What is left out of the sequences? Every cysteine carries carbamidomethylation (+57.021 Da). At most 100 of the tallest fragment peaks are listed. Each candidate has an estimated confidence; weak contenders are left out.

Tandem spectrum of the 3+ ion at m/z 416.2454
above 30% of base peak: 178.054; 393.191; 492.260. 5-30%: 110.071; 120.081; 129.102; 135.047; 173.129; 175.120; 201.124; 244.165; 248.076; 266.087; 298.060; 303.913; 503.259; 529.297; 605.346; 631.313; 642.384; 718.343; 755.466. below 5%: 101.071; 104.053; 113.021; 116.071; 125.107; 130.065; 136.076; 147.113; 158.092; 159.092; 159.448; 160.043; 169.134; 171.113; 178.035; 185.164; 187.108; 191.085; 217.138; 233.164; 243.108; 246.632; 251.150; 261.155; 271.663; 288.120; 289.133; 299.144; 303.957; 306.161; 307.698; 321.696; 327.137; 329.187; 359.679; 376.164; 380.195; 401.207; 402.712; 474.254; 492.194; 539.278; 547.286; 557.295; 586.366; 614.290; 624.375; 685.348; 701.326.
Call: IKATDLLVSMR
Est. probability: 0.99
Modifications: none
Monoisotopic mass: 1245.7115 Da
Mass error: +2.3 ppm
Bonds covered: 6 of 10
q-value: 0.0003
Protein match: Calmodulin-like protein 4 (Calml4, Q91WQ9)
Residues: 28-38
Taxon: Mus musculus
Neutral mass: 1245.714 Da
Order not fixed by the main ion series: I1-D5
Marked peaks:
| m/z | ion |
|---|---|
| 104.053 | imm. M |
| 158.092 | y1-NH3 |
| 175.120 | y1 |
| 246.632 | y4²⁺ |
| 288.120 | internal-ATD |
| 289.133 | y2-NH3 |
| 306.161 | y2 |
| 321.696 | b6²⁺ |
| 376.164 | y3-NH3 |
| 393.191 | y3 |
| 401.207 | internal-ATDL |
| 474.254 | y4-H2O |
| 492.260 | y4 |
| 529.297 | b5 |
| 605.346 | y5 |
| 624.375 | b6-H2O |
| 642.384 | b6 |
| 755.466 | b7 |

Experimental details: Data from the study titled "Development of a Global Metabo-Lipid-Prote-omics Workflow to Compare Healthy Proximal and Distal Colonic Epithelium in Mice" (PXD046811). Origin (species): Mus musculus. Proximal and distal colonic epithelium of healthy wild-type mice were compared using a combined metabolomics, lipidomics and proteomics workflow. Each colon region was sampled from four mice in three biopsies each. The proteomics data are label-free. Conditions of this sample: genotype: wild type; health: healthy. The protein sample was treated with trypsin for digestion. Spectra from Q Exactive HF-X, fragmentation method HCD.